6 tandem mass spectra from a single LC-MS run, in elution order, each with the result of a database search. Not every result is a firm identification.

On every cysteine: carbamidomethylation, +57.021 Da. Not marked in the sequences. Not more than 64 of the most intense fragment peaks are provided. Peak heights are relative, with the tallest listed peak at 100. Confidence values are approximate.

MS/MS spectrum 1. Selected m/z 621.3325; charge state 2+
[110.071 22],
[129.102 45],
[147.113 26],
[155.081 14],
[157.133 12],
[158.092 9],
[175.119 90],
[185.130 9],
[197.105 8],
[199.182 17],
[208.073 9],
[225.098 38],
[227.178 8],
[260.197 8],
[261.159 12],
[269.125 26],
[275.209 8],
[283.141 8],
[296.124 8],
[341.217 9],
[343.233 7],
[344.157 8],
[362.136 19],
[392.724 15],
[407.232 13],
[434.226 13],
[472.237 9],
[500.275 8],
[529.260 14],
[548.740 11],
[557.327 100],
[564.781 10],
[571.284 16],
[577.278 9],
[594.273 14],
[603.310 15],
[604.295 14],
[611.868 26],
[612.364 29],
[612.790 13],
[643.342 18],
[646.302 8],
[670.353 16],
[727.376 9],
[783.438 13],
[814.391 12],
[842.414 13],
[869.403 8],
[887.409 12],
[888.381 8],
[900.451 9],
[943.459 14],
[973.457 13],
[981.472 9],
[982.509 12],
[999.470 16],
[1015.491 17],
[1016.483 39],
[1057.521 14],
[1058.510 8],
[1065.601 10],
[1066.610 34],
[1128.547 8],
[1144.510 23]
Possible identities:
1) KLQGKDHVCR selected as M+1 (very likely, 90%)
Monoisotopic mass: 1239.6506 Da | Order taken from the database: K1-L2, Q3-G4, K5-D6, V8-C9
Peak annotations: 110.071: imm. H; 158.092: y1-NH3; 175.119: y1; 434.226: y3; 571.284: y4; 814.391: y6; 981.472: y8-H2O; 999.470: y8

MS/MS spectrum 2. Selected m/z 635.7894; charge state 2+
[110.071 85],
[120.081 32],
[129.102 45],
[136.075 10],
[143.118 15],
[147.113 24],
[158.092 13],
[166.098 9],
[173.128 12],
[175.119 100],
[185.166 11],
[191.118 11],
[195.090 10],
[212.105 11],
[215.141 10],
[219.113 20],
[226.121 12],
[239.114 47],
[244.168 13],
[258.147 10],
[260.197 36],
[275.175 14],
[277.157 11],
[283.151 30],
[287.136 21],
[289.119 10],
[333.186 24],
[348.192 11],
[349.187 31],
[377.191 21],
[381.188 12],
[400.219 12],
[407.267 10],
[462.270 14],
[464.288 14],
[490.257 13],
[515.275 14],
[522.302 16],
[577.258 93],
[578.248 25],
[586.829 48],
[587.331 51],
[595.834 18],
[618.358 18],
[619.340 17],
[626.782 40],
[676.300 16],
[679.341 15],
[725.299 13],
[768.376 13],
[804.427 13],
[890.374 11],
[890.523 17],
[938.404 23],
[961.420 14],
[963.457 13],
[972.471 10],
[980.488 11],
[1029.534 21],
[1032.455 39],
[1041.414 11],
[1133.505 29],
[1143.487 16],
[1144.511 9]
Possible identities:
1) HTAAPTDPADGPV, carrying a sodium ion in place of a proton (+21.982 Da) at an undetermined site (very likely, 90%)
Protein match: Proteolipid protein 2 (PLP2, Q6Y1E2) | Taxon: Bos taurus
Peak annotations: 110.071: imm. H; 215.141: y2; 239.114: b2; 381.188: b4; 577.258: y6; 626.782: parent-H2O^2; 676.300: b7-H2O; 890.374: y9; 961.420: y10; 1032.455: y11; 1133.505: y12

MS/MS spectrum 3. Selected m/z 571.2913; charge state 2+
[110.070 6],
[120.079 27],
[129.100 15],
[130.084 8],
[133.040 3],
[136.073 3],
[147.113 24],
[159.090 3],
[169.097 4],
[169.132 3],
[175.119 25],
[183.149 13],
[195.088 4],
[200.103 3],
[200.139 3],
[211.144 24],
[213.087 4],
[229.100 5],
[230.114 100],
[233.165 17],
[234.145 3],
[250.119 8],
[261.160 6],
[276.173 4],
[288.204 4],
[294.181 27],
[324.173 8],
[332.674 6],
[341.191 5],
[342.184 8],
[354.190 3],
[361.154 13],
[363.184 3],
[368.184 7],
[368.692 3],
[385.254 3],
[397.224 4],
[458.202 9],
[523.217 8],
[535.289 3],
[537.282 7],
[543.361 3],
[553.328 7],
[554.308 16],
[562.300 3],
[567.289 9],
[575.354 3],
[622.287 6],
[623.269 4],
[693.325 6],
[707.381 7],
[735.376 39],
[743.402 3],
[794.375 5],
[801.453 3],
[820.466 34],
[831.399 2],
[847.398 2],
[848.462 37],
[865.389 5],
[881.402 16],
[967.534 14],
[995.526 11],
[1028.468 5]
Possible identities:
1) LSGMYNKSGGK (long shot, 30%)
Peak annotations: 129.100: y1-H2O; 130.084: y1-NH3; 136.073: imm. Y; 147.113: y1; 368.184: y7-H2O^2; 735.376: y7-H2O; 794.375: b7; 881.402: b8; 1028.468: y10

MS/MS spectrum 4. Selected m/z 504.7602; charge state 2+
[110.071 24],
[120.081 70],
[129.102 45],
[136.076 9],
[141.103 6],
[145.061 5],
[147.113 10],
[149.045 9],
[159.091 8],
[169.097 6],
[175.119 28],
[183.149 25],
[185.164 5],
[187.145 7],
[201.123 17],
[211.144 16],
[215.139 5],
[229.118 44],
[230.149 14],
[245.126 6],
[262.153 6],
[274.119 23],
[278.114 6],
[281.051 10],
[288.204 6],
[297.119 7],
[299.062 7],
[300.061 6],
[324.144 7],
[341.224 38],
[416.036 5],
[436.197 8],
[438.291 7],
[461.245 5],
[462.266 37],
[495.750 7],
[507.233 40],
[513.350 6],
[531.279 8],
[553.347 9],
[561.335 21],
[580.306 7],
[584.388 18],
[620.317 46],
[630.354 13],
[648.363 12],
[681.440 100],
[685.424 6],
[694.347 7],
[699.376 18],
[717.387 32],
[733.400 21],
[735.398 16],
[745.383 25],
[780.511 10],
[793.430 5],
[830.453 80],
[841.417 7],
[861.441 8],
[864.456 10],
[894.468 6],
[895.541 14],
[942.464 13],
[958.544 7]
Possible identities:
1) SGFSS(-18.01)VSLSR (toss-up, 40%)
2) SGFS(-18.01)SVSLSR (toss-up, 40%)
Peak annotations, assuming the first: 120.081: imm. F; 145.061: b2; 175.119: y1; 245.126: y2-NH3; 262.153: y2; 274.119: b3-H2O; 461.245: y9^2; 462.266: y4; 495.750: parent-H2O^2; 561.335: y5; 630.354: y6; 699.376: y7-H2O; 717.387: y7; 864.456: y8

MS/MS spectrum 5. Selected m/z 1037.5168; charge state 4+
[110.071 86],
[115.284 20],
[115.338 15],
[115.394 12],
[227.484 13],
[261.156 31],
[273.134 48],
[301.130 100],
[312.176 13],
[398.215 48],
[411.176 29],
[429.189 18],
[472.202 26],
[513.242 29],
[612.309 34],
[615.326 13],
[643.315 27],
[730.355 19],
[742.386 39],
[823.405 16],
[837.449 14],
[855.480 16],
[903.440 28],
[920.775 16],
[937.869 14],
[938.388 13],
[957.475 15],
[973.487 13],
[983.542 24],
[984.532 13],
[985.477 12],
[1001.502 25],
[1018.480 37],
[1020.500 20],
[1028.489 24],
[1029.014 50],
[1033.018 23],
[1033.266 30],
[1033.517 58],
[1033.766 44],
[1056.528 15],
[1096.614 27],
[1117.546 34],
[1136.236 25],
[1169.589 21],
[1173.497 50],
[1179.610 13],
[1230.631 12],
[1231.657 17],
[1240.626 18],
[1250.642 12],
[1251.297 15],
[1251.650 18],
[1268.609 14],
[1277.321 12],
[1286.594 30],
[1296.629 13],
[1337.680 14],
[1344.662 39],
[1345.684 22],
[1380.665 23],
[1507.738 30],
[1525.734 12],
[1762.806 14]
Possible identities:
1) HYQTLVIQLPGHPQHQTVTTTEITHLGTCQDVN(+0.98)HNK (very likely, 90%)
Monoisotopic mass: 4146.0341 Da | Protein match: Desmoplakin (DSP, E1BKT9) | Taxon: Bos taurus | Order taken from the database: H1-Y2, T4-L5, G11-H12, P13-H25, G27-D31, N35-K36
Peak annotations: 110.071: imm. H; 261.156: y2; 273.134: a2; 301.130: b2; 398.215: y3; 411.176: b3-H2O; 429.189: b3; 513.242: y4; 612.309: y5; 615.326: a5; 643.315: b5; 742.386: b6; 837.449: b7-H2O; 855.480: b7; 920.775: y24^3; 983.542: b8; 985.477: y26^3; 1033.018: parent-H2O^4; 1033.266: parent-NH3^4; 1033.517: parent-NH3^4 13C; 1033.766: parent-NH3^4 13C2; 1096.614: b9; 1173.497: y10; 1286.594: y11; 1380.665: y24^2

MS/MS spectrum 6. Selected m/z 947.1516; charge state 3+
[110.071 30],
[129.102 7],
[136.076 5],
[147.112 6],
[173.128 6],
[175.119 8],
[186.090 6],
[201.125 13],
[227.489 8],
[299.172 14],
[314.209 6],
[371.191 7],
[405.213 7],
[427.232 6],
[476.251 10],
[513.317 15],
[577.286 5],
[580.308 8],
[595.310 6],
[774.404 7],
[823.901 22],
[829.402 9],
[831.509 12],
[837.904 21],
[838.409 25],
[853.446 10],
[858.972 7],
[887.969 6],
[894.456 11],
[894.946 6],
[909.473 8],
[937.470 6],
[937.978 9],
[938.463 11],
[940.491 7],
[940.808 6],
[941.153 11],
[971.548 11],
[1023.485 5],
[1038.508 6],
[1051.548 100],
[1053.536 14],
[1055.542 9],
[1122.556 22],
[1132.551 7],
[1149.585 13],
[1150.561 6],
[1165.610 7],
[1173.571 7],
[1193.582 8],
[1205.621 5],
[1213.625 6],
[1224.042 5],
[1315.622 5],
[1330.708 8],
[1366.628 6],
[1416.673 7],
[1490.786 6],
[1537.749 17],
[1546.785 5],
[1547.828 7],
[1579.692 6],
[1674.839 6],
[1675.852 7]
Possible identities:
1) RLPPLQEHPLYKDEVCYIFHQR selected as M+1 (likely, 80%)
Peak annotations: 110.071: imm. H; 136.076: imm. Y; 175.119: y1; 371.191: int. LQE; 829.402: y12^2; 858.972: b14^2; 940.808: parent-H2O^3; 941.153: parent-NH3^3; 971.548: b8; 1023.485: y7; 1122.556: y8; 1366.628: y10

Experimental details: Sampled organism(s): Bos taurus. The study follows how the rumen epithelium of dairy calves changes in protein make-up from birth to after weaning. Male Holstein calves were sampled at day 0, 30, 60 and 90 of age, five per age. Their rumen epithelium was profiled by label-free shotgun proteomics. The sample: strain: Holstein; material: rumen epithelium. Proteolysis: trypsin. Spectra were acquired by HCD fragmentation; the instrument was Q Exactive HF.